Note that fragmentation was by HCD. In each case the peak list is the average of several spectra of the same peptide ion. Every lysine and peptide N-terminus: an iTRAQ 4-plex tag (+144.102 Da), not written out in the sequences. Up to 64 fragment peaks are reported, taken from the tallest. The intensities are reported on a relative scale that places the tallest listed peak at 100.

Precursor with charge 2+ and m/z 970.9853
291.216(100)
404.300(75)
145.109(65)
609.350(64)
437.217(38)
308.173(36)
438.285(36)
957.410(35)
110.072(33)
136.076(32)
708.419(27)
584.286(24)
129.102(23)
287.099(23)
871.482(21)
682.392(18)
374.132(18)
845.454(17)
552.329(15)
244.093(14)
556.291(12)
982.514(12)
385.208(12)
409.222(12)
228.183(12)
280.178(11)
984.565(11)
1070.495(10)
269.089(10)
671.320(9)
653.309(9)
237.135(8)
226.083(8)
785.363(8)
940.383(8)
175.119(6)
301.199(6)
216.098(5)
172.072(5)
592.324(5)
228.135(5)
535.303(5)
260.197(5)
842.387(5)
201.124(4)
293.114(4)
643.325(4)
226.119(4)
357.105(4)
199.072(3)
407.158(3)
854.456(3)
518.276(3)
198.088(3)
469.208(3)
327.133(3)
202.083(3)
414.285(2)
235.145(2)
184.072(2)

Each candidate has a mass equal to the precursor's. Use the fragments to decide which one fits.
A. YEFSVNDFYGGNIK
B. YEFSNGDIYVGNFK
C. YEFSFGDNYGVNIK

The answer is B, YEFSNGDIYVGNFK. b and y ions that find a matching peak: 6 for A, 15 for B and 6 for C.

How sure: 99%
Fragment ions:
291.216: y1
145.109: tag ion
609.350: y4
437.217: b2
308.173: b1
438.285: y2
957.410: b7
136.076: Y immonium
708.419: y5
584.286: b3
287.099: NGD internal
871.482: y6
374.132: SNGD internal
552.329: y3
556.291: a3
409.222: a2
280.178: a1
984.565: y7
1070.495: b8
671.320: b4
653.309: b4-H2O
785.363: b5
940.383: b7-NH3
172.072: NG internal
592.324: y4-NH3
535.303: y3-NH3
842.387: b6
643.325: a4
854.456: y6-NH3
202.083: SN internal
184.072: SN-H2O internal